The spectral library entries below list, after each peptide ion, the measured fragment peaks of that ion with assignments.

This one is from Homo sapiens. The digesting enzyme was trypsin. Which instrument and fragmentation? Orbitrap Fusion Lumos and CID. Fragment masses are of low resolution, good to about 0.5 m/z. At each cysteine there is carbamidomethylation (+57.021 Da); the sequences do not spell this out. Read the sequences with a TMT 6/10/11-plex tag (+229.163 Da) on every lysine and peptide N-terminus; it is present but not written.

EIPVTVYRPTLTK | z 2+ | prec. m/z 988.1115
mz 1503.86 intens 1.00 "y11";
mz 809.09 intens 0.42 "y12 2+";
mz 472.27 intens 0.24 "b2";
mz 966.09 intens 0.23;
mz 359.17 intens 0.22 "b1";
mz 1821.03 intens 0.20;
mz 1504.83 intens 0.19 "y11 M+1";
mz 1820.01 intens 0.16;
mz 1616.96 intens 0.13 "y12";
mz 1307.77 intens 0.12 "y9";
mz 752.46 intens 0.11 "y11 2+";
mz 788.49 intens 0.11 "y5";
mz 979.31 intens 0.10 "p-H2O 2+";
mz 1107.67 intens 0.09 "y7";
mz 444.26 intens 0.08 "a2";
mz 1187.65 intens 0.07 "b8";
mz 966.99 intens 0.06;
mz 331.22 intens 0.06 "a1";
mz 1486.85 intens 0.06 "y11-NH3";
mz 958.12 intens 0.06;
mz 911.11 intens 0.05;
mz 957.18 intens 0.05;
mz 1745.96 intens 0.04;
mz 910.39 intens 0.04;
mz 1206.68 intens 0.04 "y8";
mz 1822.06 intens 0.04;
mz 1819.02 intens 0.04;
mz 1617.96 intens 0.04 "y12 M+1";
mz 868.51 intens 0.04 "b6";
mz 1406.92 intens 0.04 "y10";
mz 1459.83 intens 0.04;
mz 800.64 intens 0.03;
mz 1818.04 intens 0.03;
mz 1031.56 intens 0.03 "b7";
mz 769.41 intens 0.03 "b5";
mz 668.36 intens 0.03 "b4";
mz 1599.93 intens 0.03;
mz 944.62 intens 0.03 "y6";
mz 1817.03 intens 0.03;
mz 970.28 intens 0.03;
mz 850.45 intens 0.03 "b6-H2O";
mz 1485.92 intens 0.03 "y11-H2O";
mz 1803.00 intens 0.03;
mz 1188.67 intens 0.02;
mz 1145.61 intens 0.02;
mz 569.43 intens 0.02 "b3";
mz 1170.61 intens 0.02 "b8-NH3";
mz 1090.68 intens 0.02 "y7-NH3";
mz 1505.84 intens 0.02;
mz 909.31 intens 0.02;
mz 1308.83 intens 0.02 "y9 M+1";
mz 1461.86 intens 0.02;
mz 1146.74 intens 0.02;
mz 851.33 intens 0.02 "b6-H2O M+1";
mz 952.14 intens 0.02;
mz 778.37 intens 0.02;
mz 901.91 intens 0.02;
mz 477.38 intens 0.02 "y2";
mz 473.24 intens 0.02 "b2 M+1";
mz 902.64 intens 0.01;
mz 1207.75 intens 0.01 "y8 M+1";
mz 376.24 intens 0.01 "y1";
mz 1462.83 intens 0.01;
mz 1746.97 intens 0.01
Conf.: 99%